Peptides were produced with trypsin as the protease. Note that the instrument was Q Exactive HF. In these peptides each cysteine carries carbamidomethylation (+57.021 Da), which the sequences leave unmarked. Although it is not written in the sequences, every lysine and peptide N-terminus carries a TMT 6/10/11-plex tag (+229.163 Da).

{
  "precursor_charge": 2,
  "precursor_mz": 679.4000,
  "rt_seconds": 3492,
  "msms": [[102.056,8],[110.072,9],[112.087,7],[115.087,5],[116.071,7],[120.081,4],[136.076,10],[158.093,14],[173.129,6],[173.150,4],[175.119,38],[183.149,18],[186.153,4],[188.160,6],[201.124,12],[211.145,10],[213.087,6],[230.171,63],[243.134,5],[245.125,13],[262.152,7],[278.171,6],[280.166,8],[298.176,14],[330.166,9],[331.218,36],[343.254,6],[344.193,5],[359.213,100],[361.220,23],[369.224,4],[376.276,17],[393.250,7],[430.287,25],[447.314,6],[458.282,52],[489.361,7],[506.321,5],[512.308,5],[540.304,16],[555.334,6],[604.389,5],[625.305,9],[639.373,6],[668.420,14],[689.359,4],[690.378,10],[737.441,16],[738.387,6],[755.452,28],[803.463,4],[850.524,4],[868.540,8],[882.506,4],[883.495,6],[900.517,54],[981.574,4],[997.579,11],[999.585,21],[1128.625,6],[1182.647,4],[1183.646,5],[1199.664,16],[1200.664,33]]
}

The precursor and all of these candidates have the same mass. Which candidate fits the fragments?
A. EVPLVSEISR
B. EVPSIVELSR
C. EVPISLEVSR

EVPISLEVSR, labeled C. Matched b and y ion counts: 10 for A, 9 for B and 14 for C.

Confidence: 99%
Fragment annotation: {"b1": 359.213, "whole tag": 230.171, "y8": 900.517, "b2": 458.282, "y1": 175.119, "a1": 331.218, "b5": 755.452, "a2": 430.287, "y3": 361.220, "y9": 999.585, "internal PI-CO": 183.149, "b5-H2O": 737.441, "internal PISLE": 540.304, "internal PIS": 298.176, "b4": 668.420, "y1-NH3": 158.093, "y2-NH3": 245.125, "internal IS": 201.124, "b7": 997.579, "internal PI": 211.145, "y6": 690.378, "internal SLE": 330.166, "E immonium": 102.056, "internal PIS-H2O": 280.166, "b6": 868.540, "y2": 262.152, "R-NH3 immonium": 112.087, "y8-NH3": 883.495, "b3": 555.334, "internal PISLEV": 639.373, "internal IS-CO": 173.129, "internal LE": 243.134, "y3-NH3": 344.193, "y8-H2O": 882.506, "y7": 803.463, "b6-H2O": 850.524, "y9-H2O": 981.574}